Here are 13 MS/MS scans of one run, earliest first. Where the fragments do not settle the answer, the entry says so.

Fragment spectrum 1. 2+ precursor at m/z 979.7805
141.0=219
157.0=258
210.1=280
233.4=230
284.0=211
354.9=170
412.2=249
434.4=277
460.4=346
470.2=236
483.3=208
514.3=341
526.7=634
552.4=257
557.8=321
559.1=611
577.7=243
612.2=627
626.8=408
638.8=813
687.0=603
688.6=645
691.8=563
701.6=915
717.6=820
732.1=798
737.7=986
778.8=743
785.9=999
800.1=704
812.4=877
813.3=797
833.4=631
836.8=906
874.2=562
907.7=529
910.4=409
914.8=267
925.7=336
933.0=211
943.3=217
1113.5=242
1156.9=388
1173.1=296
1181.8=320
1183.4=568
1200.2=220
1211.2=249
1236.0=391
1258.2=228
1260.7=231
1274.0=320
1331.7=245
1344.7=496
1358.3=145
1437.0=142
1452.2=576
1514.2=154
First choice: none found

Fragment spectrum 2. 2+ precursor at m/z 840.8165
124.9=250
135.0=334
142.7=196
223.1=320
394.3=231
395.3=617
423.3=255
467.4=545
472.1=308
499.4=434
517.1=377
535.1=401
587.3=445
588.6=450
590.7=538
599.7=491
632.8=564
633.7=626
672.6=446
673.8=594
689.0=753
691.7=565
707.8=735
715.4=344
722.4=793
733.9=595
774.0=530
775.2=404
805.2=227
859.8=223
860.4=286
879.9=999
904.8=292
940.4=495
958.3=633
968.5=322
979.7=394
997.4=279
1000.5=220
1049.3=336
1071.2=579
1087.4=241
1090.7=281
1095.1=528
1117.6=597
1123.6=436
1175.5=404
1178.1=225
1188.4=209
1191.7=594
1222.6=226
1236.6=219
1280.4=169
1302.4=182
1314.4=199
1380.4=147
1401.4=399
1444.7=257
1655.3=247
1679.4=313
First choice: not identified

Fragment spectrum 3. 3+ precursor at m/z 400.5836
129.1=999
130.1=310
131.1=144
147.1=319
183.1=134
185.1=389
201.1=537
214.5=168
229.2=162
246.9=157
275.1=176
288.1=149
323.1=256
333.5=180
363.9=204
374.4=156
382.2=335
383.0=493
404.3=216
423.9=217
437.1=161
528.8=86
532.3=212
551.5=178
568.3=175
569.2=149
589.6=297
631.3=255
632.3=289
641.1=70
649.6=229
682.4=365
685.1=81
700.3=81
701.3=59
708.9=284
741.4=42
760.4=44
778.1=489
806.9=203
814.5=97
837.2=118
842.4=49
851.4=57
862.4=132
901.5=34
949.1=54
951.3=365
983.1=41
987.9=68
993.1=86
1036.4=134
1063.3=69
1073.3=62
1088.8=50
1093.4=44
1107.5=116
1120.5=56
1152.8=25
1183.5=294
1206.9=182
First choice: VIDIKVKEGAK
Match confidence: 0.95
Competing matches: none close
Molecular formula: C54H98N14O16; Precursor mass error: +0.4 ppm; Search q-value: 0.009
Peaks accounted for: y1-H2O (129.1), y1 (147.1), a2 (185.1), y2-NH3 (201.1), y3 (275.1), y4 (404.3), y8++ (437.1), y5 (532.3), y6 (631.3), y7-H2O (741.4)

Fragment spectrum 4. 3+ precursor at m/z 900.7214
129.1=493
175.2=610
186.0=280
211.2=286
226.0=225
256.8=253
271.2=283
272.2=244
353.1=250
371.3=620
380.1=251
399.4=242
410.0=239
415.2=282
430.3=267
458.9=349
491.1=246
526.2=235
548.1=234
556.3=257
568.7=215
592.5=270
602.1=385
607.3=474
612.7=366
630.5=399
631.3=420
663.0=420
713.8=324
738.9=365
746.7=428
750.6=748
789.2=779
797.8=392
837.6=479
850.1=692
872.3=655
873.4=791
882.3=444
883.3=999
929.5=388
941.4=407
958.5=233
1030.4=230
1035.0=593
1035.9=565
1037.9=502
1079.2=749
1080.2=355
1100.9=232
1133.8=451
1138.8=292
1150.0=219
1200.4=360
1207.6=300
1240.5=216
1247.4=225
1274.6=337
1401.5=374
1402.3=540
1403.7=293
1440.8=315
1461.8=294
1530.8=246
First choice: unknown

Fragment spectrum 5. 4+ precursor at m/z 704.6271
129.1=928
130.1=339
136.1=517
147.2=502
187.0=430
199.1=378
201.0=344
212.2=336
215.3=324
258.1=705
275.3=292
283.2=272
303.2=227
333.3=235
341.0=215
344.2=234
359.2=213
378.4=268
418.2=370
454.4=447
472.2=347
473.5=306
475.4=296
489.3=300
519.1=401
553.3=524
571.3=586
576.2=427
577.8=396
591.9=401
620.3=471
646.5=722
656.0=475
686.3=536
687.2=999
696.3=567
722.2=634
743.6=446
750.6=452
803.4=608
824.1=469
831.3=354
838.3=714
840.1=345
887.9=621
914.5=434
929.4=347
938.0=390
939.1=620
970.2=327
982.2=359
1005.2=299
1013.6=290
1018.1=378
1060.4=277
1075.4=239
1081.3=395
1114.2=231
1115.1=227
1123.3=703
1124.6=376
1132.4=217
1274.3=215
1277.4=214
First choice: ITSAVVPNASTVAQNSSVNKEQDSLKK
Match confidence: 0.99
Competing matches: none close
Molecular formula: C118H203N35O44; Precursor mass error: +2.5 ppm; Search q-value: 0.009
Peaks accounted for: y1-H2O (129.1), y1 (147.2), b2 (215.3), y2 (275.3), b5 (472.2), y4 (475.4), b6 (571.3), y14++ (803.4), y15++ (838.3), y16++ (887.9), y18++ (982.2), a11 (1013.6), y21++ (1123.3)

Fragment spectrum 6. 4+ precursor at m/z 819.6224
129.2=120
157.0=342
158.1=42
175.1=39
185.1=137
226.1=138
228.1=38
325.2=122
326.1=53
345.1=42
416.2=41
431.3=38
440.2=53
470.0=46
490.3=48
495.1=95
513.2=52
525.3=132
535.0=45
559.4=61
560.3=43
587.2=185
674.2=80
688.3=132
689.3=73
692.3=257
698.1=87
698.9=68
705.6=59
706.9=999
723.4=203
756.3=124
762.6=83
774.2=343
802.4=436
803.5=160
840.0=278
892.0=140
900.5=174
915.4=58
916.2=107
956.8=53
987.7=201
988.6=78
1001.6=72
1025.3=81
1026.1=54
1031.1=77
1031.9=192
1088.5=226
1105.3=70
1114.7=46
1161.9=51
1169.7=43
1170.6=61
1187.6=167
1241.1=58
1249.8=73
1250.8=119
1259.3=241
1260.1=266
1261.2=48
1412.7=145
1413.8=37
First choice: not identified

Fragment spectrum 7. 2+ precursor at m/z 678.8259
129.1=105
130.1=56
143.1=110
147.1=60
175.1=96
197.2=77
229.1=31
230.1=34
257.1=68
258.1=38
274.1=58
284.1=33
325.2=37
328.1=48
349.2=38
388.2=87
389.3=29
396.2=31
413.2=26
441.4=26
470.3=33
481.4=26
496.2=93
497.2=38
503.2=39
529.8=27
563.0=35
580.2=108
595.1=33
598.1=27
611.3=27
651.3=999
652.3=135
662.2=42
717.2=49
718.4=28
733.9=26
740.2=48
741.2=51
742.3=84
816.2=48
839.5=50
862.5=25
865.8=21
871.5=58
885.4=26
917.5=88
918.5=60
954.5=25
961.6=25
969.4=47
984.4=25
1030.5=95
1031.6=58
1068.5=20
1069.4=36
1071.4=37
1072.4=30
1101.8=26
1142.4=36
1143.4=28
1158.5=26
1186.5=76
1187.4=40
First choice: AVDSNQFVFSDK
Match confidence: 0.90
Competing matches: none close
Molecular formula: C60H89N15O21; Precursor mass error: +1.1 ppm; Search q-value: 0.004
Peaks accounted for: y1-H2O (129.1), a2 (143.1), y1 (147.1), y3 (349.2), b5-NH3 (470.3), y4 (496.2), y4 iso1 (497.2), y5 (595.1), b6-NH3 (598.1), y6 (742.3), y8 (984.4), y9 (1071.4), y9 iso1 (1072.4), y10 (1186.5), y10 iso1 (1187.4)

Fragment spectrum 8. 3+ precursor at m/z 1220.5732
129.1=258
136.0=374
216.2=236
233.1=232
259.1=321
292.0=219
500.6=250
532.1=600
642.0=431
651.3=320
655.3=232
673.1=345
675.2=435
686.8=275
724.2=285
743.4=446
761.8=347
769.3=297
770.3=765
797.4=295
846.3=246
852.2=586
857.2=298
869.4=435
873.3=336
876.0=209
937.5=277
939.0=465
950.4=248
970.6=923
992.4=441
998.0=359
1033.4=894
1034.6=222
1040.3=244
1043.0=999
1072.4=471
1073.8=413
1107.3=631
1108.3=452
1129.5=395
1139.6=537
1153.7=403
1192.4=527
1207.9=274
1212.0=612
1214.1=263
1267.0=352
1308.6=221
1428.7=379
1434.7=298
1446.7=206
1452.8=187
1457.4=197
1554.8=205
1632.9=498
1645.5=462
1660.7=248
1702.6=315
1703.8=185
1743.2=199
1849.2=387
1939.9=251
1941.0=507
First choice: unassigned

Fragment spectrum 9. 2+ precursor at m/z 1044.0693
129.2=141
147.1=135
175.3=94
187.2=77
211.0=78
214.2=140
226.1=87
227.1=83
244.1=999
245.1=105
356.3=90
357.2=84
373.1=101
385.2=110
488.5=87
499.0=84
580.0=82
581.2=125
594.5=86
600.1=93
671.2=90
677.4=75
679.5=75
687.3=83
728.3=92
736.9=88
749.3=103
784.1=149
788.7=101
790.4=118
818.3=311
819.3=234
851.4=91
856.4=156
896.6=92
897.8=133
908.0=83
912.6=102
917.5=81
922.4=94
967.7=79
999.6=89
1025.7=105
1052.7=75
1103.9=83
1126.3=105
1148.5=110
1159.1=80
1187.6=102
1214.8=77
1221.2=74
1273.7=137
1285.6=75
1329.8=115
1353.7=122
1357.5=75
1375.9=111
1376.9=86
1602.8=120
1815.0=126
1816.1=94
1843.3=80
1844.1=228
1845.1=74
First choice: ELFHQSLEVSVFSRALPK
Match confidence: 0.90
Competing matches: ARNVTYLPSGQSTLLQLPQ via the M+1 peak (prob. 0.05)
More than one sequence is compatible with the scan.
Molecular formula: C96H151N25O27; Precursor mass error: +1.4 ppm; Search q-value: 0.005
Peaks accounted for (best match): y1-H2O (129.2), y1 (147.1), y2-H2O or b2-NH3 (226.1), y2 (244.1), y6 (671.2), y7 (818.3), y8 (917.5), b8-NH3 (967.7), y11-H2O (1214.8), b16 (1844.1)

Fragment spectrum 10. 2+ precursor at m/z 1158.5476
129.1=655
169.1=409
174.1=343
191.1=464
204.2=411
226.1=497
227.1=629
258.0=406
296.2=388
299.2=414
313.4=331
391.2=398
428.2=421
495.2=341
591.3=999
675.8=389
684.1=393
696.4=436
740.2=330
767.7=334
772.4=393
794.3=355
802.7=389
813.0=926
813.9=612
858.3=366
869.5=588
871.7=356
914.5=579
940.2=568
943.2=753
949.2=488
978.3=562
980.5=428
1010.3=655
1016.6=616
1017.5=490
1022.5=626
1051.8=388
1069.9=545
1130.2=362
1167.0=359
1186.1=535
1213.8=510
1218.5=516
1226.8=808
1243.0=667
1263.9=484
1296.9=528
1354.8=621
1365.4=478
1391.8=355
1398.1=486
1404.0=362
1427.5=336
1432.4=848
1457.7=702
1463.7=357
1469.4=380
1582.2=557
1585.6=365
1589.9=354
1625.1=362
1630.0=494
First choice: no confident match

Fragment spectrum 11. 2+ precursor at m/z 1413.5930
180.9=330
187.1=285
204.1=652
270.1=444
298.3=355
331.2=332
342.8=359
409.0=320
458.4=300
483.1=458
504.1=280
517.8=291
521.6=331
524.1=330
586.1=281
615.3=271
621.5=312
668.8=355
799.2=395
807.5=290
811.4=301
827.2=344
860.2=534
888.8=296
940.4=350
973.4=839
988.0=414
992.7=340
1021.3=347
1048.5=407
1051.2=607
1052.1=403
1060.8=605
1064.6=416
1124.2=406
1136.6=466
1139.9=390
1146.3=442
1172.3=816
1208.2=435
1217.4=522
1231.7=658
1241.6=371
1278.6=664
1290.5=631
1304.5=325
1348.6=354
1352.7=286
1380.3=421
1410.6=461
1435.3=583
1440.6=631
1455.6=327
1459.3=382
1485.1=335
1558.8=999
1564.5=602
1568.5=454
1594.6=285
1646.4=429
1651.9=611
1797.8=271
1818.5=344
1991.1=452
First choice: no peptide assigned

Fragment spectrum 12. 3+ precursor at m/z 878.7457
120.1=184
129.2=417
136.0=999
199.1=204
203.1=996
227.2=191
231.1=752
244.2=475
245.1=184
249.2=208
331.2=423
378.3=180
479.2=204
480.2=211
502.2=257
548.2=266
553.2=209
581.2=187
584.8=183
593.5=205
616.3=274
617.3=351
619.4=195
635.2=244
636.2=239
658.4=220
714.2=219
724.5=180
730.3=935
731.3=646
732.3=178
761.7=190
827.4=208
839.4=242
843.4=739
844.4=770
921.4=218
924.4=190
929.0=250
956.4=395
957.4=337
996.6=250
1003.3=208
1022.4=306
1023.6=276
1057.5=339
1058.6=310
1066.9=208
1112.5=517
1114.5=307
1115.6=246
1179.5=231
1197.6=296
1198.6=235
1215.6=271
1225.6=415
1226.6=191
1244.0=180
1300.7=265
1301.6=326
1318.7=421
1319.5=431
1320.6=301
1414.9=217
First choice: M(ox)GISAPGSWGNLQENGDSELNGTRK
Match confidence: 0.60
Competing matches: another sequence or form (prob. 0.40)
Peaks accounted for: a1 (120.1), y1-H2O (129.2), y4++ (231.1), b13++ (658.4), y13++ (724.5), y18++ (1003.3), y23++ (1215.6), y24++ (1244.0), y12 (1319.5), y12 iso1 (1320.6)

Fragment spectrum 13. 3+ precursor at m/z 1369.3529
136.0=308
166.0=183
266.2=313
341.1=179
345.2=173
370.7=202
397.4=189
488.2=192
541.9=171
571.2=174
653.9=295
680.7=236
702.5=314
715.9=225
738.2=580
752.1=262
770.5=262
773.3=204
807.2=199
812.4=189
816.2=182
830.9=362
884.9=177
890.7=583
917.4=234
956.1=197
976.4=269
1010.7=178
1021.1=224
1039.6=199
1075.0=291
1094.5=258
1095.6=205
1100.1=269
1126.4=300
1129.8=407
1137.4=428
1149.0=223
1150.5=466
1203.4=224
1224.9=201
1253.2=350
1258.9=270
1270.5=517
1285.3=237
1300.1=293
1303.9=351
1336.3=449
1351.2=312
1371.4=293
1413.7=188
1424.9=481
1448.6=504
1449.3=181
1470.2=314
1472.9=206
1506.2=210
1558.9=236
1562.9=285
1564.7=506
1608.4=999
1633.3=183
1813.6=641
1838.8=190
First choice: unassigned

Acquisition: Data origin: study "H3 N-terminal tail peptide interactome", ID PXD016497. The material is from Xenopus laevis. Conditions of this sample: material: egg extract; extract: biotinylated H3.3 N-terminal tail peptide pull-down, streptavidin beads. The peptides come from proteins digested with trypsin. Mass spectrometer Orbitrap Fusion, fragmentation HCD. Fragments were measured at unit resolution, so match them within 0.5 m/z.